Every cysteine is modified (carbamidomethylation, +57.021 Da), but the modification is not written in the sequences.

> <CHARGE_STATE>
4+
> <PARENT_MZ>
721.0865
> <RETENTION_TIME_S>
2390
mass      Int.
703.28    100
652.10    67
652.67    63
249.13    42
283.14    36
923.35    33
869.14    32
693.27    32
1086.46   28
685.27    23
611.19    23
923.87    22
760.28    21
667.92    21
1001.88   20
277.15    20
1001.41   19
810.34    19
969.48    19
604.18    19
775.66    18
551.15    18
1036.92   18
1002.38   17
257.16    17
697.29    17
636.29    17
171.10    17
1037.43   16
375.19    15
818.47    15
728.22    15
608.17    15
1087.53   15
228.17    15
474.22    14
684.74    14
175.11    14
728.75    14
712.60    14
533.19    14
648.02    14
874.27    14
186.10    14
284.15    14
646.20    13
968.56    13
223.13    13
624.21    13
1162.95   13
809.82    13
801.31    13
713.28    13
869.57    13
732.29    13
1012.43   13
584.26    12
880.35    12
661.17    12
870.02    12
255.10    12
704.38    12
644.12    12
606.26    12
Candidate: FEPGQSYAGVVQYSHSQM(ox)Q(deam)EHVSLR
Reliability: 0.65
Alternative assignments: FEPGQSYAGVVQYSHSQ(deam)M(ox)QEHVSLR (prob. 0.15); FEPGQSYAGVVQYSH(ox)SQMQ(deam)EHVSLR (prob. 0.10)
Positional isomers that this scan does not fully resolve.
Source protein: Collagen alpha-1(VI) chain (COL6A1, P12109) | Position in protein: 653-677 | Organism: Homo sapiens | Neutral mass: 2880.317 Da
Labelled peaks (first sequence):
| m/z | ion |
|---|---|
| 175.11 | y_1 |
| 249.13 | a_2 |
| 277.15 | b_2 |
| 375.19 | y_3 |
| 474.22 | y_4 |
| 611.19 | y_5 |
| 646.20 | b_6 |
| 728.22 | y_12²⁺ |
| 810.34 | y_13²⁺ |
| 869.57 | b_16²⁺ or y_7 |
| 874.27 | y_14²⁺ |
| 880.35 | b_8 |
| 923.35 | y_15²⁺ |
| 1001.88 | y_17²⁺ |
| 1036.92 | y_18²⁺ |

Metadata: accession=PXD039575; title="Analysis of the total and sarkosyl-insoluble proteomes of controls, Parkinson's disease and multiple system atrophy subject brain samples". Sample: Homo sapiens. Conditions of this sample: material: post-mortem brain tissue. Enzymatic digestion was performed using trypsin. MS/MS on Orbitrap Fusion Lumos, fragmentation by HCD. Fragment masses are of low resolution, good to about 0.5 m/z.